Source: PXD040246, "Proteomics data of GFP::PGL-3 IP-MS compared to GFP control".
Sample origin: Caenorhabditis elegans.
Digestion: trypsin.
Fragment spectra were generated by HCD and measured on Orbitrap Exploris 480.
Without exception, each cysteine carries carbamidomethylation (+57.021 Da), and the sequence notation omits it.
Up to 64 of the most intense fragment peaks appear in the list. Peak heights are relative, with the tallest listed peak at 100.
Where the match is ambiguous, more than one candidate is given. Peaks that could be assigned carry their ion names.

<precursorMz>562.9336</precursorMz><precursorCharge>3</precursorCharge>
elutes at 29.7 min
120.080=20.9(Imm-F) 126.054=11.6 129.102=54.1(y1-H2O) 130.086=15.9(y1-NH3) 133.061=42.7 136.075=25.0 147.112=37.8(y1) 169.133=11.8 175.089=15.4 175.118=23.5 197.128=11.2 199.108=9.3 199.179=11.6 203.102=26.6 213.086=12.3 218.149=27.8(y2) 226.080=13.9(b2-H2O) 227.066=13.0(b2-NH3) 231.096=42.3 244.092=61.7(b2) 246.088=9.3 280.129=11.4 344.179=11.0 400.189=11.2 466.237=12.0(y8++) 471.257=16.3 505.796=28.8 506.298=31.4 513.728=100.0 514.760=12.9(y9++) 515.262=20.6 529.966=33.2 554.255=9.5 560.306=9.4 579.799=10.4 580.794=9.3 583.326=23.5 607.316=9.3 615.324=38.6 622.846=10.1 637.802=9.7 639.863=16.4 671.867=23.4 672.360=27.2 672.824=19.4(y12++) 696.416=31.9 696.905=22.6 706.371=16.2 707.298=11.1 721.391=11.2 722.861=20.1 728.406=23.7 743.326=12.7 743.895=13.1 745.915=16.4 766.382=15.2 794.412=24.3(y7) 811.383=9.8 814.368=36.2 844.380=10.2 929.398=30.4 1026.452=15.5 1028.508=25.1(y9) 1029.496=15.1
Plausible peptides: {"N(+0.98)QVAMNPHNTVFDAK": "90%", "NQ(+0.98)VAMNPHNTVFDAK": "5%"}
These differ only in where the modification sits.
Mods: deamidation on N1; Bonds covered: 7 of 14; Source protein: Heat shock protein hsp-1 (hsp-1, P09446); Location: 57-71; Order not fixed by the main ion series: N1-Q2, A4-N6, N9-D13